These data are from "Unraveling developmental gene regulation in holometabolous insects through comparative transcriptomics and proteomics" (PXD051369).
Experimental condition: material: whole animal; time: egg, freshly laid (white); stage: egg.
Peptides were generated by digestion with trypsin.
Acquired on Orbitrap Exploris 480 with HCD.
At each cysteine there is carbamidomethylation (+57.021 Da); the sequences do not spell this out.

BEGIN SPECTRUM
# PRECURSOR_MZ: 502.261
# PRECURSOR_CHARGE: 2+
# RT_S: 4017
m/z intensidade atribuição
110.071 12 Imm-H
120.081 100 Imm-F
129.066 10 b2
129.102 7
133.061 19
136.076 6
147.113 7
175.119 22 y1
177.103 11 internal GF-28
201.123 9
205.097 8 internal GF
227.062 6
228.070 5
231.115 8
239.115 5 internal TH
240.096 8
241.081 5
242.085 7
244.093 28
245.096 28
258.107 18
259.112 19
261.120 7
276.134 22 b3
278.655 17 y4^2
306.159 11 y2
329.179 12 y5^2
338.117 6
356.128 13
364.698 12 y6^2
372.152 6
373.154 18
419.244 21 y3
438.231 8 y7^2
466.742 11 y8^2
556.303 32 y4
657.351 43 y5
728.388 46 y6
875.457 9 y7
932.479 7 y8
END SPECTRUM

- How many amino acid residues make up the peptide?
  A total of 9 residues.

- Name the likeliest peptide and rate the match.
  1. AGFATHLMR, probability 0.99

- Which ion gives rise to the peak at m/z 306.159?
  The ion y2 accounts for m/z 306.159: the last 2 residues (MR), charge 1+.

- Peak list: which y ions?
  y1, y2, y3, y4, y5, y6, y7 and y8.

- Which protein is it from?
  Small ribosomal subunit protein eS17 (RpS17, Q5UAM5), residues 51 to 59.